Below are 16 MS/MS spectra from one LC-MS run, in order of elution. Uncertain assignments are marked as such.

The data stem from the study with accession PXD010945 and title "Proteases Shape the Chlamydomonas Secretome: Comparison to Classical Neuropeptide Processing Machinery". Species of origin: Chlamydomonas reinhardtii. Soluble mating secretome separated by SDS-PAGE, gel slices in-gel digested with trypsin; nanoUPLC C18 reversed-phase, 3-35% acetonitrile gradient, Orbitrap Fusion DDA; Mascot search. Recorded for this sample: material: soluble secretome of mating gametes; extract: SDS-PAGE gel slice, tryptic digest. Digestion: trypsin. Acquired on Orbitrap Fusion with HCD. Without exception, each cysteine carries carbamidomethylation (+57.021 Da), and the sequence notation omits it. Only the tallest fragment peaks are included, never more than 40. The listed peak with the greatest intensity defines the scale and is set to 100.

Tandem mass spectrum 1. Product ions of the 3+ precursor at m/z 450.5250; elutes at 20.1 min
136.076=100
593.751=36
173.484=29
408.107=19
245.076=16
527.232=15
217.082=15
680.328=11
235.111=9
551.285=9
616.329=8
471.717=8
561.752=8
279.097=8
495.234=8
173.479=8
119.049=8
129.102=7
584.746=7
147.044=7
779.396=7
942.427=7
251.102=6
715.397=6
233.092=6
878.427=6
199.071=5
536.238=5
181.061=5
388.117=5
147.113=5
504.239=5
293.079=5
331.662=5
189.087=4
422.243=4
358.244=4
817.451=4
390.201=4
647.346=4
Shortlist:
* YDEM(diox)VEEM(ox)KK (good, 90%)
Mods: dioxidation on M4 and oxidation on M8
Theoretical neutral mass: 1348.5527 Da
Taxon: Chlamydomonas reinhardtii
Observed mass: 1348.553 Da
Order taken from the database: M8-K9
Marked peaks:
mz,ion
147.11,y(1)
422.24,y(3)
551.29,y(4)
680.33,y(5)
779.40,y(6)
390.20,y(6)++
942.43,y(7)
471.72,y(7)++
536.24,y(8)++
593.75,y(9)++
279.10,b(2)
129.10,y(1)-H2O
358.24,y(3)-CH4SO
616.33,y(5)-CH4SO
331.66,y(5)-H2O++
715.40,y(6)-CH4SO
878.43,y(7)-CH4SO
504.24,y(8)-CH4SO++
527.23,y(8)-H2O++
561.75,y(9)-CH4SO++
584.75,y(9)-H2O++
251.10,a(2)
217.08,int(DE-CO)
245.08,int(DE)
293.08,int(EM(diox))
408.11,int(DEM(diox))
136.08,imm. Y

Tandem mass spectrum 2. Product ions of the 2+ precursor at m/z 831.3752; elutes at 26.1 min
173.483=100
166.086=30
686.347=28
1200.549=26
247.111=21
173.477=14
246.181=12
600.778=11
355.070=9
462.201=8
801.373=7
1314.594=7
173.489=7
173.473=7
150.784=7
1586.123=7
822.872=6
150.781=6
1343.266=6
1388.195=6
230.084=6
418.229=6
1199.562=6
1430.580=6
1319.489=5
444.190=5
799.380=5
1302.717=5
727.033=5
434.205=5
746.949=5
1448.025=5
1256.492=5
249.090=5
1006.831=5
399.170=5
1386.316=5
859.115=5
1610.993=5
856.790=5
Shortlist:
* VM(ox)TNPSNTN(deam)GPNGDVK (good, 90%)
Mods: oxidation on M2 and deamidation on N9
Theoretical neutral mass: 1660.7363 Da
Taxon: Chlamydomonas reinhardtii
Observed mass: 1660.736 Da
Order taken from the database: V1-M2, P5-T8, G10-N12, G13-D14, V15-K16
Marked peaks:
mz,ion
246.18,y(2)
418.23,y(4)
686.35,y(7)
801.37,y(8)
1200.55,y(12)
600.78,y(12)++
1314.59,y(13)
247.11,b(2)
462.20,b(4)
444.19,b(4)-H2O
434.21,a(4)
799.38,parent-CH4SO++

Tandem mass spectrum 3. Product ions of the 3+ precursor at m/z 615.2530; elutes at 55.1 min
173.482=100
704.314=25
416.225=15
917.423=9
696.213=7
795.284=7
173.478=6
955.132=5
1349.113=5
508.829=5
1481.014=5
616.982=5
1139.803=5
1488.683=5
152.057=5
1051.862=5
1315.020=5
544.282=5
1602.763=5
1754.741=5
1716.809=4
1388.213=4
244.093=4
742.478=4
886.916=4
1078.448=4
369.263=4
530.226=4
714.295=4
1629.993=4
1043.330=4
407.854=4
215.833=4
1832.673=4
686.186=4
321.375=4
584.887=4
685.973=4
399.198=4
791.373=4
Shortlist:
* MM(ox)EQCVMNVCQPGSR with an M+1 precursor (tentative, 50%)
* M(ox)MEQCVMNVCQPGSR with an M+1 precursor (tentative, 40%)
The site of the modification is ambiguous.
Taxon: Chlamydomonas reinhardtii
Observed mass: 1842.737 Da (M+1 peak)
Marked peaks, taking the likeliest candidate:
mz,ion
416.23,y(4)
544.28,y(5)
704.31,y(6)
917.42,y(8)
696.21,b(5)
795.28,b(6)
399.20,y(4)-NH3

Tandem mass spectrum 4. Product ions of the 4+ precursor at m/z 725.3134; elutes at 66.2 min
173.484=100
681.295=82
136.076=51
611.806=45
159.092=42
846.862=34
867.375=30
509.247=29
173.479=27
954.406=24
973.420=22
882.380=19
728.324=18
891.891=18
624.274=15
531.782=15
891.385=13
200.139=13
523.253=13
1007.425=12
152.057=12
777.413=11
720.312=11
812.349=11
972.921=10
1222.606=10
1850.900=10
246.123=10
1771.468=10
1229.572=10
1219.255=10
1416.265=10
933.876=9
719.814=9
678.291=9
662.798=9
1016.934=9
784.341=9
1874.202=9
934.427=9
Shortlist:
* IAAGHNHCLAYDDQGSAYSWGN(deam)GGYGR (good, 90%)
Mods: deamidation on N22
Theoretical neutral mass: 2897.2212 Da
Taxon: Chlamydomonas reinhardtii
Observed mass: 2897.224 Da
Order taken from the database: I1-A10, Y11-D13, Q14-G15, S16-A17, G23-R27
Marked peaks:
mz,ion
509.25,y(5)
624.27,y(6)
681.30,y(7)
867.38,y(8)
954.41,y(9)
523.25,b(10)++
719.81,b(13)++
812.35,b(15)++
891.39,b(17)++
972.92,b(18)++
846.86,b(16)-H2O++
882.38,b(17)-H2O++
1007.43,b(19)-H2O++
136.08,imm. Y
159.09,imm. W
720.31,b(13)++ iso1
891.89,b(17)++ iso1
973.42,b(18)++ iso1

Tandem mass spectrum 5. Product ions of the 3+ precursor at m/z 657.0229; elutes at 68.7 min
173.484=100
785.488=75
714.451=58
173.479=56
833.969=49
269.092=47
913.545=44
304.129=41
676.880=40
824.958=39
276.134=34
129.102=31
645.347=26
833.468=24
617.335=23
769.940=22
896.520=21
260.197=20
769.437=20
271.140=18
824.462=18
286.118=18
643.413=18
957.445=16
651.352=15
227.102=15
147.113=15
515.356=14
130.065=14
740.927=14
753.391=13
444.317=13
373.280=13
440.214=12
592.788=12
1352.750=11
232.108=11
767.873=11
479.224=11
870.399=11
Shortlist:
* TW(ox)QGKPENVQAAQAALLK (fair, 75%)
* none of these (speculative, 25%)
Observed mass: 1968.047 Da
Marked peaks:
mz,ion
147.11,y(1)
260.20,y(2)
373.28,y(3)
444.32,y(4)
515.36,y(5)
643.41,y(6)
714.45,y(7)
785.49,y(8)
913.55,y(9)
1352.75,y(13)
676.88,y(13)++
740.93,y(14)++
769.44,y(15)++
833.47,y(16)++
304.13,b(2)
957.45,b(8)
479.22,b(8)++
592.79,b(10)++
129.10,y(1)-H2O
896.52,y(9)-NH3
824.46,y(16)-H2O++
824.96,y(16)-NH3++
286.12,b(2)-H2O
276.13,a(2)
651.35,parent-NH3+++
227.10,int(PE)
271.14,int(QAA)
440.21,int(PENV)
769.94,y(15)++ iso1

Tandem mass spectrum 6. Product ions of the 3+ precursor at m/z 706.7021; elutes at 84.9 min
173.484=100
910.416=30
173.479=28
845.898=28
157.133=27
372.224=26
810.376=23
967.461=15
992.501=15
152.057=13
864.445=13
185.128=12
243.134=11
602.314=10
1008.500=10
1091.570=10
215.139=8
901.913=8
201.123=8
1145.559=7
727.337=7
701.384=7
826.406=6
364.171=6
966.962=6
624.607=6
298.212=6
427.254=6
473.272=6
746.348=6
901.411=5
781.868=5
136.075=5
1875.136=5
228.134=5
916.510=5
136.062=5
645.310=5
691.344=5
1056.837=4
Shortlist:
* VTPTSGGVNNVVQYVETPAGK with an M+1 precursor (good, 90%)
Mods: none
Theoretical neutral mass: 2116.0800 Da
Taxon: Chlamydomonas reinhardtii
Observed mass: 2117.084 Da (M+1 peak)
Order taken from the database: V1-T2, P3-V11, P18-K21
Marked peaks:
mz,ion
372.22,y(4)
473.27,y(5)
602.31,y(6)
701.38,y(7)
864.45,y(8)
992.50,y(9)
1091.57,y(10)
201.12,b(2)
228.13,y(5)-H2O++
136.08,imm. Y

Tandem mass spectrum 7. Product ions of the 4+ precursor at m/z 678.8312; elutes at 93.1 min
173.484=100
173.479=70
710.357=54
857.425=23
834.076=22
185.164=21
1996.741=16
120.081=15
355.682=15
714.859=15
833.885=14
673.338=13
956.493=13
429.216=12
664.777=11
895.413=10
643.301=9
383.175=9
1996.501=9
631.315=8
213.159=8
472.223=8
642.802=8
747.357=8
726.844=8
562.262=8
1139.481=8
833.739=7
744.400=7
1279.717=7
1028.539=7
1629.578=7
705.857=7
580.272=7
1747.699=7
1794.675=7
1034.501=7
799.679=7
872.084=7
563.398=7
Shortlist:
* VGQQN(deam)GHASGFVTPAMTAVFPEAHTR with an M+1 precursor (tentative, 55%)
* none of these (tentative, 45%)
Observed mass: 2711.296 Da (M+1 peak)
Marked peaks:
mz,ion
710.36,y(6)
355.68,y(6)++
857.43,y(7)
429.22,y(7)++
956.49,y(8)
642.80,b(13)++
726.84,b(15)++
833.89,b(17)-H2O++
472.22,int(PAMTA)
120.08,imm. F
643.30,b(13)++ iso1

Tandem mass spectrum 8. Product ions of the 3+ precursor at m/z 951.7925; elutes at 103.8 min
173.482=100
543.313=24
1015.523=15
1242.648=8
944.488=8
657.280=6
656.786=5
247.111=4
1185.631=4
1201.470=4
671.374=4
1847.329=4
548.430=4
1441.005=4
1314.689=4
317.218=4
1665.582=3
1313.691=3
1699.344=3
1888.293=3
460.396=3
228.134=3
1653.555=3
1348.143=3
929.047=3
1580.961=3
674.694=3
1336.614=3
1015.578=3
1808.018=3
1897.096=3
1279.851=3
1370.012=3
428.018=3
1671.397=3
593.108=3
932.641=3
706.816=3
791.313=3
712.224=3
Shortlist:
* VM(ox)TTCFN(deam)GASNIVQAGGLACLQPEGLK (fair, 80%)
* VM(ox)TTCFNGASN(deam)IVQAGGLACLQPEGLK (speculative, 10%)
Taxon: Chlamydomonas reinhardtii
Observed mass: 2852.356 Da
Marked peaks, taking the likeliest candidate:
mz,ion
317.22,y(3)
543.31,y(5)
671.37,y(6)
944.49,y(8)
1015.52,y(9)
1185.63,y(11)
1242.65,y(12)
1313.69,y(13)
247.11,b(2)
228.13,int(GGL)
1314.69,y(13) iso1

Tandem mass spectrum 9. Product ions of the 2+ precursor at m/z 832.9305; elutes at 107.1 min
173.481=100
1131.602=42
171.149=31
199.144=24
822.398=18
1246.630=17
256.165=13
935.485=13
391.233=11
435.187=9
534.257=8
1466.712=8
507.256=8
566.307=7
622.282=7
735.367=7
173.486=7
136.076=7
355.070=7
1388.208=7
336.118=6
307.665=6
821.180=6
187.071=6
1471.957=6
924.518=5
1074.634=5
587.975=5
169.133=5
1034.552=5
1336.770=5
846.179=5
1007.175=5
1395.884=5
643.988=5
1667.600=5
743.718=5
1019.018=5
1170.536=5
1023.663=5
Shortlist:
* VVGYDPVLSLDAAW(diox)K (good, 85%)
* none of these (speculative, 15%)
Mods: dioxidation on W14
Theoretical neutral mass: 1663.8457 Da
Observed mass: 1663.846 Da
Order taken from the database: A12-K15
Marked peaks:
mz,ion
507.26,y(4)
622.28,y(5)
735.37,y(6)
822.40,y(7)
935.49,y(8)
1034.55,y(9)
1131.60,y(10)
566.31,y(10)++
1246.63,y(11)
1466.71,y(13)
199.14,b(2)
256.17,b(3)
534.26,b(5)
171.15,a(2)
187.07,int(DA)
336.12,int(GYD)
435.19,int(VGYD)
136.08,imm. Y

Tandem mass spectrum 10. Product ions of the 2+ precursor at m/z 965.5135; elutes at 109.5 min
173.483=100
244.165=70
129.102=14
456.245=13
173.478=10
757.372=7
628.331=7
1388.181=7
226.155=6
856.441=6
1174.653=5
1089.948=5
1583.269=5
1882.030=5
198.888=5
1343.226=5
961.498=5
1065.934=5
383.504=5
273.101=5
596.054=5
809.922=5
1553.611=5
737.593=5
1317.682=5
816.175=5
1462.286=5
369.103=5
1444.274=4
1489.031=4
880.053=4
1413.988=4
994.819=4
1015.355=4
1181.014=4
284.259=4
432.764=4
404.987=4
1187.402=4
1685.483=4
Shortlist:
* KIGDSLAEFLVEATPDPK (good, 90%)
Mods: none
Theoretical neutral mass: 1929.0095 Da
Observed mass: 1929.012 Da
Order taken from the database: K1-F9, A13-T14, P15-D16, P17-K18
Marked peaks:
mz,ion
244.17,y(2)
456.25,y(4)
628.33,y(6)
757.37,y(7)
856.44,y(8)
961.50,b(9)
129.10,y(1)-H2O
226.16,y(2)-H2O

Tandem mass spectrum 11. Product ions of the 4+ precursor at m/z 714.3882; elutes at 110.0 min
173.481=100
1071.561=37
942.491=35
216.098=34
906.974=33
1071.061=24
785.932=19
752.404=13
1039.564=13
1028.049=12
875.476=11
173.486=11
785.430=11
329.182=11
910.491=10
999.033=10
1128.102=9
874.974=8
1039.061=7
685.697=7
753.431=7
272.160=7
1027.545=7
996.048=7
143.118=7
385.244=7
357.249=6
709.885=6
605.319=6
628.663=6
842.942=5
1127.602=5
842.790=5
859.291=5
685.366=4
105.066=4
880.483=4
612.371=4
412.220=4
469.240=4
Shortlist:
* SQLTGLISGLAGADLRPM(ox)SLGLSHSLSR with an M+1 precursor (good, 90%)
Mods: oxidation on M18
Theoretical neutral mass: 2852.5178 Da
Taxon: Chlamydomonas reinhardtii
Observed mass: 2853.524 Da (M+1 peak)
Order taken from the database: S1-Q2, T4-L6, G12-A13, L15-G21, L22-S23, H24-R28
Marked peaks:
mz,ion
785.43,y(14)++
842.94,y(15)++
906.97,y(17)++
942.49,y(18)++
628.66,y(18)+++
999.03,y(19)++
1027.55,y(20)++
685.37,y(20)+++
1071.06,y(21)++
1127.60,y(22)++
216.10,b(2)
329.18,b(3)
1028.05,b(21)++
1128.10,b(23)++
753.43,y(14)-CH4SO++
874.97,y(17)-CH4SO++
910.49,y(18)-CH4SO++
1039.06,y(21)-CH4SO++
412.22,b(4)-H2O
469.24,b(5)-H2O
709.89,parent-NH3++++
272.16,int(LTG)
385.24,int(LTGL)
685.70,y(20)+++ iso1
785.93,y(14)++ iso1
875.48,y(17)-CH4SO++ iso1
1039.56,y(21)-CH4SO++ iso1
1071.56,y(21)++ iso1

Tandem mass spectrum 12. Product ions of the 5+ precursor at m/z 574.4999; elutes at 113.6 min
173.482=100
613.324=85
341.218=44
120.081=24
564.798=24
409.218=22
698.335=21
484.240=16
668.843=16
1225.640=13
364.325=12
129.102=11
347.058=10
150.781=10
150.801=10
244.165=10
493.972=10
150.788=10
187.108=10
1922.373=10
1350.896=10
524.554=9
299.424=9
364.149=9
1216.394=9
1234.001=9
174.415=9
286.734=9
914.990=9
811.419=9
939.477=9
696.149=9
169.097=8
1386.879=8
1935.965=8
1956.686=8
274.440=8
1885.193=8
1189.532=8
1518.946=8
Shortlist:
* VDPVTGEIAGVFESIQPSDTDLGAKPPK with an M+1 precursor (good, 90%)
Mods: none
Theoretical neutral mass: 2866.4600 Da
Observed mass: 2867.463 Da (M+1 peak)
Order taken from the database: V1-E7, A9-G10, V11-Q16, S18-K25, P27-K28
Marked peaks:
mz,ion
244.17,y(2)
341.22,y(3)
564.80,y(11)++
1225.64,y(12)
613.32,y(12)++
409.22,y(12)+++
698.34,b(7)
811.42,b(8)
939.48,b(10)
129.10,y(1)-H2O
668.84,y(13)-NH3++
187.11,a(2)
364.15,int(FES)
484.24,int(PVTGE)
120.08,imm. F

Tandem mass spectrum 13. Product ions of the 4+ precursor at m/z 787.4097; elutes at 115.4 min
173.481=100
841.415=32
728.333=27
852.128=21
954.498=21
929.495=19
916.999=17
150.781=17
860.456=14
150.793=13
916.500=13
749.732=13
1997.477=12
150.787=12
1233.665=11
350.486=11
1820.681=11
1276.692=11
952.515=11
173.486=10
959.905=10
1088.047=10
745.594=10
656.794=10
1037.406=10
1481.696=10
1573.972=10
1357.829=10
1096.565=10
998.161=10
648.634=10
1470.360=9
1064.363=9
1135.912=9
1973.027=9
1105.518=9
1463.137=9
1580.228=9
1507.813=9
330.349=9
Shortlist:
* ADREANAIICQALQNISPHIPIISEENK with an M+2 precursor (tentative, 55%)
* none of these (tentative, 45%)
Observed mass: 3145.610 Da (M+2 peak)
Marked peaks:
mz,ion
929.50,y(8)
1276.69,y(11)
916.50,y(16)++
728.33,b(7)
841.42,b(8)
954.50,b(9)
917.00,y(16)++ iso1

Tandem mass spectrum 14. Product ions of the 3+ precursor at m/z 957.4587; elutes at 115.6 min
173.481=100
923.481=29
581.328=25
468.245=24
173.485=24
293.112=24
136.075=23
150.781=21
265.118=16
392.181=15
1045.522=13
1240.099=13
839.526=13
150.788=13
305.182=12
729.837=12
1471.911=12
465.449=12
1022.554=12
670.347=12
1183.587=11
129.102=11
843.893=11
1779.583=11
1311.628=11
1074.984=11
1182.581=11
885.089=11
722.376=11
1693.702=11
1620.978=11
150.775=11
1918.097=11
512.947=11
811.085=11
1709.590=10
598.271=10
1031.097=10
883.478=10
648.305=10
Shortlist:
* YEVANQDHSLMLGVECVDNILYGTK with an M+2 precursor (good, 90%)
Mods: only the fixed ones
Theoretical neutral mass: 2867.3470 Da
Observed mass: 2869.354 Da (M+2 peak)
Order taken from the database: Y1-E2, A4-G13, D18-I20, G23-K25
Marked peaks:
mz,ion
305.18,y(3)
468.25,y(4)
581.33,y(5)
923.48,y(8)
1022.55,y(9)
1182.58,y(10)
1311.63,y(11)
293.11,b(2)
392.18,b(3)
729.84,b(13)++
843.89,b(15)++
129.10,y(1)-H2O
265.12,a(2)
136.08,imm. Y
1183.59,y(10) iso1

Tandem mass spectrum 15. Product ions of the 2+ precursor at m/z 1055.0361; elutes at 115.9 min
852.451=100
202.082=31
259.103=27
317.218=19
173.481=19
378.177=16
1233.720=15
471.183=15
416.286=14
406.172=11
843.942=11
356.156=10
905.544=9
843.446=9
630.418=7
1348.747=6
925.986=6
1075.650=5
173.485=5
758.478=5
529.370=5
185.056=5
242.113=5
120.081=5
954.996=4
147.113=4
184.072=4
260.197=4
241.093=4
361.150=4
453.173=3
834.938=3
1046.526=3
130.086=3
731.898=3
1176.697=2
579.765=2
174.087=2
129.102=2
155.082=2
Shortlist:
* NSGFPGSNN(deam)GTGLFQTIVGLK (firm, 99%)
Mods: deamidation on N9
Theoretical neutral mass: 2108.0538 Da
Taxon: Chlamydomonas reinhardtii
Observed mass: 2108.058 Da
Order taken from the database: N1-S2, P5-S7, G12-L13
Marked peaks:
mz,ion
147.11,y(1)
260.20,y(2)
317.22,y(3)
416.29,y(4)
529.37,y(5)
630.42,y(6)
758.48,y(7)
905.54,y(8)
1075.65,y(10)
1176.70,y(11)
1233.72,y(12)
1348.75,y(13)
731.90,y(14)++
852.45,y(17)++
925.99,y(18)++
202.08,b(2)
259.10,b(3)
406.17,b(4)
129.10,y(1)-H2O
130.09,y(1)-NH3
843.45,y(17)-H2O++
843.94,y(17)-NH3++
184.07,b(2)-H2O
185.06,b(2)-NH3
241.09,b(3)-H2O
174.09,a(2)
378.18,a(4)
1046.53,parent-NH3++
155.08,int(PG)
242.11,int(PGS)
356.16,int(PGSN)
471.18,int(PGSNN(deam))
120.08,imm. F

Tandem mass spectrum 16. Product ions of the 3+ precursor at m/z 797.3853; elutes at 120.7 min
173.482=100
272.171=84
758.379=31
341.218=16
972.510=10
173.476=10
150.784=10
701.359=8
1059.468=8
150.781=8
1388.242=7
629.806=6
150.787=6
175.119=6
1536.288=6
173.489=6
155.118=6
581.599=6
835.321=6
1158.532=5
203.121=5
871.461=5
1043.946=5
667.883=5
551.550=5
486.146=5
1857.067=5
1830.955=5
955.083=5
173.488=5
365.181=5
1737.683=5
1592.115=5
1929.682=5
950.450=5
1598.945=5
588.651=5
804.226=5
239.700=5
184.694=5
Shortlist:
* VMDGIEEVDAVVCTLGGSVADPR with an M+1 precursor (good, 90%)
Mods: only the fixed ones
Theoretical neutral mass: 2388.1301 Da
Taxon: Chlamydomonas reinhardtii
Observed mass: 2389.134 Da (M+1 peak)
Order taken from the database: V1-A10, V12-C13, G17-D21
Marked peaks:
mz,ion
175.12,y(1)
272.17,y(2)
701.36,y(7)
758.38,y(8)
871.46,y(9)
972.51,y(10)
1059.47,b(10)
1158.53,b(11)
203.12,a(2)